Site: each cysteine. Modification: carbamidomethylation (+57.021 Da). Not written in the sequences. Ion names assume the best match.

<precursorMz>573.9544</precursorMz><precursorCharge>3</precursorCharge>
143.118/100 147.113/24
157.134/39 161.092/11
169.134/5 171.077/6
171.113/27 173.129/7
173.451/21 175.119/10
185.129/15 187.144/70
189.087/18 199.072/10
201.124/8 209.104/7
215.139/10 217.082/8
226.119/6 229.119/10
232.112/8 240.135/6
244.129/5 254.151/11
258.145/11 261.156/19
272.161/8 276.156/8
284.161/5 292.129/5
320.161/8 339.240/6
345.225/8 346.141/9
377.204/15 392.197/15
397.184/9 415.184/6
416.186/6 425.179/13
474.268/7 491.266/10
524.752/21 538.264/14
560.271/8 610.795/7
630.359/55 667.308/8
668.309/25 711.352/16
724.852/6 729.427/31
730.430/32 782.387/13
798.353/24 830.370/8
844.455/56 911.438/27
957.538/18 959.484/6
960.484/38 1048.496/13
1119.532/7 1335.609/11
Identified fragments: 147.113: y1, 276.156: y2, 377.204: y3, 798.353: y6, 911.438: y7, 1048.496: y8, 524.752: y8^2, 1119.532: y9, 560.271: y9^2, 610.795: y10^2, 1335.609: y11, 668.309: y11^2, 724.852: y12^2, 171.113: b2, 272.161: b3, 258.145: y2-H2O, 254.151: b3-H2O, 143.118: a2, 425.179: internal N[+0.9840]TAH
Peptide: GITIN[+0.9840]TAHIEYETEK
Conf.: 0.99
PTMs: deamidation on N5 | Formula: C75H118N18O28 | Mass error: +2.9 ppm | Intensity explained: 35% | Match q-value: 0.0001 | Source protein: Elongation factor Tu (tuf, Q8R603) | Position in protein: 60-74 | Taxon: Fusobacterium nucleatum | Order taken from the database: G1-I2, E10-E12

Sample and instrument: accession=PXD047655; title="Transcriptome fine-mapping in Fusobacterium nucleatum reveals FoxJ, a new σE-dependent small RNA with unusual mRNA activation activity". Organism of origin: Fusobacterium nucleatum subsp. nucleatum ATCC 23726. Sample conditions: strain: ATCC 23726; material: cells; genome: NZ_CP028109.1. Enzyme used for proteolysis: trypsin. Data were collected with HCD fragmentation on Orbitrap Fusion.